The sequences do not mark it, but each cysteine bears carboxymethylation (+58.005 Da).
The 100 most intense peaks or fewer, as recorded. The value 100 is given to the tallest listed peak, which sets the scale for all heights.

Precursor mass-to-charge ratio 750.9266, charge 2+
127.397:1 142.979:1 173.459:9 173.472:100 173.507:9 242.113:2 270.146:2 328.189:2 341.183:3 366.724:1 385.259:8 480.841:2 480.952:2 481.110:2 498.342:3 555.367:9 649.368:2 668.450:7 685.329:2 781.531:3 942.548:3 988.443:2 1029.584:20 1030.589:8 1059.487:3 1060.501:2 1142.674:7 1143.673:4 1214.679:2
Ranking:
- VSTALSCLLGLPLR, probability 99%
Intensity explained: 35%
Backbone bonds with an ion: 8 of 13
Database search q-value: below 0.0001
Observed mass: 1499.839 Da
Order not shown by the fragments: V1-A4, P12-R14
Peak labels: 270.15 [b3-H2O]; 341.18 [b4-H2O]; 385.26 [y3]; 498.34 [y4]; 555.37 [y5]; 649.37 [y12-NH3++]; 668.45 [y6]; 781.53 [y7]; 942.55 [y8]; 1029.58 [y9]; 1030.59 [y9 isotope]; 1142.67 [y10]; 1143.67 [y10 isotope]

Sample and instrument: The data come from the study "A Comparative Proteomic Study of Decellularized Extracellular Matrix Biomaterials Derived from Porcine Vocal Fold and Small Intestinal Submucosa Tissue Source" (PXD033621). The sample material stems from Sus scrofa. Sample details: material: vocal fold; treatment: native (not decellularized). Digestion of the proteins employed trypsin. Spectra from Orbitrap Fusion.